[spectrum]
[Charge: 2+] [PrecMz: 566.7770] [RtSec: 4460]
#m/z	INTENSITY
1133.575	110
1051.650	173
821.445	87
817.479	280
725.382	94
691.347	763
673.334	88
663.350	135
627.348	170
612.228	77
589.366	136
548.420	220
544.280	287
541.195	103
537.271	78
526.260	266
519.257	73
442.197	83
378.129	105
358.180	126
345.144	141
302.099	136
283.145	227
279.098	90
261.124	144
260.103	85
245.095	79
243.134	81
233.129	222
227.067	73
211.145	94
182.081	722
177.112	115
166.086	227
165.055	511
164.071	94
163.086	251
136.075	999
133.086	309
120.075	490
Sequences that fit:
  M[Oxidation]PLSVFPYY, 0.99
Calculated mass: 1131.5311 Da | Matched intensity: 49% | Bond coverage: 6 of 8 | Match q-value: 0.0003 | Source protein: Protein mono-ADP-ribosyltransferase PARP14 (PARP14, Q460N5) | Location: 293-301 | Observed mass: 1131.539 Da
Explained peaks: 136.075 -> immonium Y; 164.071 -> y1-H2O; 182.081 -> y1; 211.145 -> internal PL; 233.129 -> internal PY-CO; 245.095 -> b2; 261.124 -> internal PY; 345.144 -> y2; 358.180 -> b3; 442.197 -> y3; 544.280 -> b5; 627.348 -> b6-CH4SO; 663.350 -> a6; 673.334 -> b6-H2O; 691.347 -> b6

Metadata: Source organism: Homo sapiens. Sample details: strain: C1R.B*35:01; material: B-lymphoblastoid cells; genotype: transfected with HLA-B*35:01; treatment: uninfected; extract: HLA class I peptides immunopurified with W6/32 antibody; fraction: pool 1. No digest: the peptides were measured without adding a protease. Spectra from Q Exactive.